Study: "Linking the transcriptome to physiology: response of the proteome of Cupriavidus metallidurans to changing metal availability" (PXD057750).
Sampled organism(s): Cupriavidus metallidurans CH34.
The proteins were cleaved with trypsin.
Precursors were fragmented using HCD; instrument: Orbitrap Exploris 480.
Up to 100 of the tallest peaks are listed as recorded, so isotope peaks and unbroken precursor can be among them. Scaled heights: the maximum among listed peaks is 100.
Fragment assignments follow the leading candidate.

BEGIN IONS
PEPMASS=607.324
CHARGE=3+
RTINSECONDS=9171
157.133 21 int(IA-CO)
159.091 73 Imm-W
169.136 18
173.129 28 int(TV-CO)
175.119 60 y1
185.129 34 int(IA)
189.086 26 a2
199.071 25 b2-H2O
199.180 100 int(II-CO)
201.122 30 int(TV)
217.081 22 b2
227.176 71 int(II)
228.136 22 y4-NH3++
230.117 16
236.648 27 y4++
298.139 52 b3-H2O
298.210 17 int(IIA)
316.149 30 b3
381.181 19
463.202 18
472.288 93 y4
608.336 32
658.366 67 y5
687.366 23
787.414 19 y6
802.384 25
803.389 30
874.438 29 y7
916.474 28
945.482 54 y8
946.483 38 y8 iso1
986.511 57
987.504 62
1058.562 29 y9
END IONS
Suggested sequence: DTVVFSIIASEWPTVR
Confidence: 99%
PTMs: none; Calculated mass: 1818.9516 Da; Bonds covered: 9 of 15; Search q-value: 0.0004; From protein: N-acetyltransferase (GCN5-related) (Rmet_0985, Q1LPQ5); Measured neutral mass: 1818.950 Da; Stretches of unproven order: D1-T2, V4-I7, P13-V15